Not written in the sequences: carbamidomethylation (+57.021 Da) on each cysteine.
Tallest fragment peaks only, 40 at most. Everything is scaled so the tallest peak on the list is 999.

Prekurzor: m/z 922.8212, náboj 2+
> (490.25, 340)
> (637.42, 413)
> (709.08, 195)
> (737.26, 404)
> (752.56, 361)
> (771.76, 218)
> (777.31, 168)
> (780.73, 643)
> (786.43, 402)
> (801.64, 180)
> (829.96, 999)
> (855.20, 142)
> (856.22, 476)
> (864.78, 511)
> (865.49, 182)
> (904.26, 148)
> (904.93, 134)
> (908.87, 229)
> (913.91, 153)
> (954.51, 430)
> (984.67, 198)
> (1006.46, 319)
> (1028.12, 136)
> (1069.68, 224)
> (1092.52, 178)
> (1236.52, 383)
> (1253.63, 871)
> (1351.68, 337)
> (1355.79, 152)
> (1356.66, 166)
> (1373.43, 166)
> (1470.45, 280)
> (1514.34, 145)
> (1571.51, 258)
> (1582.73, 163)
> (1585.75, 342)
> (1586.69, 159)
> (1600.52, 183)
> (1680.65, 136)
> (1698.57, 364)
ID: DASGYDS[Phospho]DDSDFDDLK 0.95
Modified residues: phosphorylation on S7
Calculated monoisotopic mass: 1843.6309 Da
Error: -1.7 ppm
Matched intensity: 63%
Bond coverage: 15 of 15
Neutral mass: 1843.628 Da
Matched peaks: y_4 at 490.25; y_5 at 637.42; y_12-H3PO4 2+ at 709.08; y_6 at 752.56; y_13 2+ at 786.43; y_14 2+ at 829.96; y_15 2+ at 865.49; precursor-H2O 2+ at 913.91; y_8 at 954.51; b_9 at 1006.46; y_9 at 1069.68; y_10 at 1236.52; y_11-H3PO4 at 1253.63; y_11 at 1351.68; b_13 at 1470.45; y_12 at 1514.34; y_13 at 1571.51; b_14 at 1585.75; b_14 13C at 1586.69; b_15-H3PO4 at 1600.52; b_15-H2O at 1680.65; b_15 at 1698.57

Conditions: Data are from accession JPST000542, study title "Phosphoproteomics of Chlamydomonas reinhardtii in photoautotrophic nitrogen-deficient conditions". The sample: organism: Chlamydomonas reinhardtii; material: cells; medium: photoautotrophic, nitrogen-deficient, air with 5% CO2. enzyme=trypsin. Measurements were performed with LTQ Orbitrap as the instrument. Expect fragment mass errors of up to 0.5 m/z.